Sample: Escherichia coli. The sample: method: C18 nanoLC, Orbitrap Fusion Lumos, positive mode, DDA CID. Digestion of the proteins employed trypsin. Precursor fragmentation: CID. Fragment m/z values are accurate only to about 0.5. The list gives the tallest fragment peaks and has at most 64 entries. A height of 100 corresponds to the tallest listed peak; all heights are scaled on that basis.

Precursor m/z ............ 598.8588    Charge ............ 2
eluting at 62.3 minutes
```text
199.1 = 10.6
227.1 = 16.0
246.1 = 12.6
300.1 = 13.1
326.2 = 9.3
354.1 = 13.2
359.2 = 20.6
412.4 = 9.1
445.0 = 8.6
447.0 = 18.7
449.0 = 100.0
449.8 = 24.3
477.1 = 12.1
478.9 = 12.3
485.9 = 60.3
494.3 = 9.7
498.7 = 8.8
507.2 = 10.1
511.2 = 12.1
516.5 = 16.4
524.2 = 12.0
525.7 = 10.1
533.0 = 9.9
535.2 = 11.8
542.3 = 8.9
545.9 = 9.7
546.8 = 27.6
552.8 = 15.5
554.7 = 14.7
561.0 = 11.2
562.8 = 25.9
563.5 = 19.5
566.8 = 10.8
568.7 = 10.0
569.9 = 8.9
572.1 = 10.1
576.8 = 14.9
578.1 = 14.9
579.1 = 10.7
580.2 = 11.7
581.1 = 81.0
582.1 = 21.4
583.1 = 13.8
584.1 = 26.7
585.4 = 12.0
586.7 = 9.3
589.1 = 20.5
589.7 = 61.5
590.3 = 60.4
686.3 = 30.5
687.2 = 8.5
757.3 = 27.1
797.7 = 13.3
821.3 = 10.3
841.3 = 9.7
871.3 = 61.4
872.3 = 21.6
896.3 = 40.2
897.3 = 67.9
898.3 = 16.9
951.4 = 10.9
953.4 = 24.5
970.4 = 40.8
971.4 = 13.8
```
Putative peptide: LLVNANNVLAR
Match confidence: 0.99
PTMs: none; Formula: C52H93N17O15; Monoisotopic mass: 1195.7037 Da; Matched intensity: 34%; Source protein: HTH-type transcriptional regulator XapR (xapR, P23841); Residues: 77-87; Protein's organism: Escherichia coli; Stretches of unproven order: N7-V8, A10-R11
Identified fragments:
```text
199.1 = 10.6 <a2>
227.1 = 16.0 <b2>
246.1 = 12.6 <y2>
300.1 = 13.1 <?>
326.2 = 9.3 <b3>
354.1 = 13.2 <?>
359.2 = 20.6 <y3>
412.4 = 9.1 <?>
445.0 = 8.6 <?>
447.0 = 18.7 <?>
449.0 = 100.0 <?>
449.8 = 24.3 <?>
477.1 = 12.1 <?>
478.9 = 12.3 <?>
485.9 = 60.3 <y9²⁺>
494.3 = 9.7 <?>
498.7 = 8.8 <?>
507.2 = 10.1 <?>
511.2 = 12.1 <b5>
516.5 = 16.4 <?>
524.2 = 12.0 <?>
525.7 = 10.1 <?>
533.0 = 9.9 <?>
535.2 = 11.8 <?>
542.3 = 8.9 <y10²⁺>
545.9 = 9.7 <?>
546.8 = 27.6 <?>
552.8 = 15.5 <?>
554.7 = 14.7 <?>
561.0 = 11.2 <?>
562.8 = 25.9 <?>
563.5 = 19.5 <?>
566.8 = 10.8 <?>
568.7 = 10.0 <?>
569.9 = 8.9 <?>
572.1 = 10.1 <y5>
576.8 = 14.9 <?>
578.1 = 14.9 <?>
579.1 = 10.7 <?>
580.2 = 11.7 <?>
581.1 = 81.0 <?>
582.1 = 21.4 <?>
583.1 = 13.8 <?>
584.1 = 26.7 <?>
585.4 = 12.0 <?>
586.7 = 9.3 <?>
589.1 = 20.5 <?>
589.7 = 61.5 <prec-H2O²⁺>
590.3 = 60.4 <?>
686.3 = 30.5 <y6>
687.2 = 8.5 <y6+i>
757.3 = 27.1 <y7>
797.7 = 13.3 <?>
821.3 = 10.3 <b8-NH3>
841.3 = 9.7 <?>
871.3 = 61.4 <y8>
872.3 = 21.6 <y8+i>
896.3 = 40.2 <?>
897.3 = 67.9 <?>
898.3 = 16.9 <?>
951.4 = 10.9 <b9>
953.4 = 24.5 <y9-NH3>
970.4 = 40.8 <y9>
971.4 = 13.8 <y9+i>
```